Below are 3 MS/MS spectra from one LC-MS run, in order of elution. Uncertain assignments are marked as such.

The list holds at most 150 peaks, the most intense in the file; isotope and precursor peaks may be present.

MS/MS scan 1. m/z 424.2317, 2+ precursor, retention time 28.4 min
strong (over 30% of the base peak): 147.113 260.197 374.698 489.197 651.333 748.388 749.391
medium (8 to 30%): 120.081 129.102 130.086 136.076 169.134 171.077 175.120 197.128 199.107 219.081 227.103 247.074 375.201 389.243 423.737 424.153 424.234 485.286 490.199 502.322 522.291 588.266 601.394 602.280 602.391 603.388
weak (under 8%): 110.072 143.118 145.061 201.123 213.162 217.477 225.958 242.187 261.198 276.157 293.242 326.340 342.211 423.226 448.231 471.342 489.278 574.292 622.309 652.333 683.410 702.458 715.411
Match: VPEFDIK
P(correct): 85%
Other possibilities: something else, 15%
Modifications: none | Calculated monoisotopic mass: 846.4487 Da | Precursor error: +0.2 ppm | Neutral mass: 846.449 Da
Peak labels: 374.698 = y6 2+, 260.197 = y2, 489.197 = PEFD internal, 748.388 = y6, 147.113 = y1, 651.333 = y5, 749.391 = y6 M+1, 375.201 = y6 2+ M+1, 227.103 = PE internal, 129.102 = y1-H2O, 522.291 = y4, 130.086 = y1-NH3, 588.266 = b5, 120.081 = imm F, 197.128 = b2, 169.134 = a2, 490.199 = PEFD internal M+1, 199.107 = PE-CO internal, 424.234 = precursor 2+, 602.280 = PEFDI internal, 242.187 = y2-H2O, 261.198 = y2 M+1, 652.333 = y5 M+1

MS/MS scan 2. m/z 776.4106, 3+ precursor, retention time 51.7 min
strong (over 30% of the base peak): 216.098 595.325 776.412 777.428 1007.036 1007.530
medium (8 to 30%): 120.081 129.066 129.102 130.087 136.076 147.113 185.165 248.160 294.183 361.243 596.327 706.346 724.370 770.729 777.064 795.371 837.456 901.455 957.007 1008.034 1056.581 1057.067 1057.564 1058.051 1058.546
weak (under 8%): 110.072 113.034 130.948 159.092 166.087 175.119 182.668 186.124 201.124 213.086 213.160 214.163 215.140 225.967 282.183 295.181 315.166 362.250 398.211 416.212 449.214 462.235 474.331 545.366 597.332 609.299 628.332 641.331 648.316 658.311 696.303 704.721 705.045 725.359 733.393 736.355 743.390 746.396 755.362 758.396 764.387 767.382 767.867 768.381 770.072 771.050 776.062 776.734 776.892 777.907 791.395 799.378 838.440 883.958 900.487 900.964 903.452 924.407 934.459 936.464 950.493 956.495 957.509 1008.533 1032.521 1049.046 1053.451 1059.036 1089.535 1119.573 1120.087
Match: unassigned
Neutral mass: 2326.210 Da

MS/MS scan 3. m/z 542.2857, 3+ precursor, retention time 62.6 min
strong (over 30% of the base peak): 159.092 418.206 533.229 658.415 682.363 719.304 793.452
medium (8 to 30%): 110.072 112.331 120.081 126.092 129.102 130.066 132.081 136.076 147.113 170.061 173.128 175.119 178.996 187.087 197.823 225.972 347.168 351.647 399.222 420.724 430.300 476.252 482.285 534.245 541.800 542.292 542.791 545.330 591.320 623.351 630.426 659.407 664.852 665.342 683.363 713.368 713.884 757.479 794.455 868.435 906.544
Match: SALHTLLGLWDAGDR
P(correct): 98%
Modifications: none | Calculated monoisotopic mass: 1623.8369 Da | Precursor error: -1.0 ppm | Neutral mass: 1623.835 Da
Peak labels: 159.092 = imm W, 533.229 = y5, 793.452 = b8, 719.304 = y6, 418.206 = y4, 351.647 = y6-NH3 2+, 175.119 = y1, 906.544 = b9, 110.072 = imm H, 623.351 = b6, 794.455 = b8 M+1, 347.168 = y3

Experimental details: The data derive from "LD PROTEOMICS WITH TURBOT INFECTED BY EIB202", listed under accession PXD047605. The sample was prepared from Scophthalmus maximus. Experimental condition: material: liver lipid droplets; time: 48 hours post-injection; treatment: PBS injection (control). Proteins were digested with trypsin. Run on Q Exactive HF, fragmented with HCD.